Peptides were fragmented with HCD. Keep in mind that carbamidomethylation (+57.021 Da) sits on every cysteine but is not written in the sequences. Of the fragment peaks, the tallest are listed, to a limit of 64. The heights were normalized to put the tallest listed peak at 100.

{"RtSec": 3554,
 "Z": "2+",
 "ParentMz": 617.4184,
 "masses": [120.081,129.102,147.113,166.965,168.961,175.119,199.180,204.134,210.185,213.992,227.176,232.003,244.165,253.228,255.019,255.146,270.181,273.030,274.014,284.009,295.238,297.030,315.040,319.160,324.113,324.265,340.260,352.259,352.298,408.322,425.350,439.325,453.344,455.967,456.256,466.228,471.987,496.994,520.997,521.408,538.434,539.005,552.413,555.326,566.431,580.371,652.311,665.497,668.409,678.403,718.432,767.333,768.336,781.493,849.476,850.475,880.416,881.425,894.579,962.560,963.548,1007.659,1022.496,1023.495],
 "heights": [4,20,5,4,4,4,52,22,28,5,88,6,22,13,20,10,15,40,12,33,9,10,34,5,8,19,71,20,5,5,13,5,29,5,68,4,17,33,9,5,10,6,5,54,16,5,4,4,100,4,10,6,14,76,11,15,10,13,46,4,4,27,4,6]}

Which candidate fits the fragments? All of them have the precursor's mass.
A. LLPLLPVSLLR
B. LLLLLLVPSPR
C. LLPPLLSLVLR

The peptide is LLLLLLVPSPR (B).

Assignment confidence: 99%
Assigned peaks: y1 (175.119) | a2 (199.180) | b2 (227.176) | y2-NH3 (255.146) | b3 (340.260) | a4 (425.350) | internal LLLV (439.325) | b4 (453.344) | y4 (456.256) | a5 (538.434) | y5 (555.326) | b5 (566.431) | y6 (668.409) | y7 (781.493) | y8 (894.579) | y9 (1007.659)